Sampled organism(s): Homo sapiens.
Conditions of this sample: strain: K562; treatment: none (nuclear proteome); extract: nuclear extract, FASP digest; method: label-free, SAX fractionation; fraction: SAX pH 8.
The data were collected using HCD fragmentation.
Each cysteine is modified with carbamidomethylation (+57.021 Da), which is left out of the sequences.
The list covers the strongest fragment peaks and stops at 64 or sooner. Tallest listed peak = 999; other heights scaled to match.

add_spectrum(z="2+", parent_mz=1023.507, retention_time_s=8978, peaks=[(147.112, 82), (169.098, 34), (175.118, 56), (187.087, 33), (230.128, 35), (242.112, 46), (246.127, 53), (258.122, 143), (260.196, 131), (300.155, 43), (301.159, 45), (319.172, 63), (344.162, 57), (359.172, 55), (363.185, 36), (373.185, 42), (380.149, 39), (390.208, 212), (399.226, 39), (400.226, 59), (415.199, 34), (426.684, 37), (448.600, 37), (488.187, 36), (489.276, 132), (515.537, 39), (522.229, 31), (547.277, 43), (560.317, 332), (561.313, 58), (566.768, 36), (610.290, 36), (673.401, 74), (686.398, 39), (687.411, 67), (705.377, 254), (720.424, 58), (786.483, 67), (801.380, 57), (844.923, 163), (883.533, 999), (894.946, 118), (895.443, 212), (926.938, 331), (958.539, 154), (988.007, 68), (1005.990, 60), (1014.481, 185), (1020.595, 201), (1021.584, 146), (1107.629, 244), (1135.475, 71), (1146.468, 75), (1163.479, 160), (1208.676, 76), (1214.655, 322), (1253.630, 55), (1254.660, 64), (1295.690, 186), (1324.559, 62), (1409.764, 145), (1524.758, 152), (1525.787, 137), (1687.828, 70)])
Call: AWTYDSNTSHPLLAVAGSR, probability 0.99
Monoisotopic mass: 2044.9967 Da; Share of listed intensity explained: 58%; Cleavages seen: 15 of 18; From protein: Polycomb protein EED (EED, O75530); Position in protein: 151-169; Taxon: Homo sapiens; Observed mass: 2044.999 Da
Matched peaks: 175.12 y1, 230.13 a2, 258.12 b2, 301.16 y3-H2O, 319.17 y3, 359.17 b3, 373.19 y4-NH3, 390.21 y4, 489.28 y5, 522.23 b4, 560.32 y6, 673.40 y7, 705.38 y14(2+), 786.48 y8, 883.53 y9, 894.95 y17(2+), 895.44 y17(2+) 13C, 1014.48 precursor-H2O(2+), 1020.60 y10, 1107.63 y11, 1135.48 a10, 1163.48 b10, 1208.68 y12, 1409.76 y14, 1524.76 y15, 1687.83 y16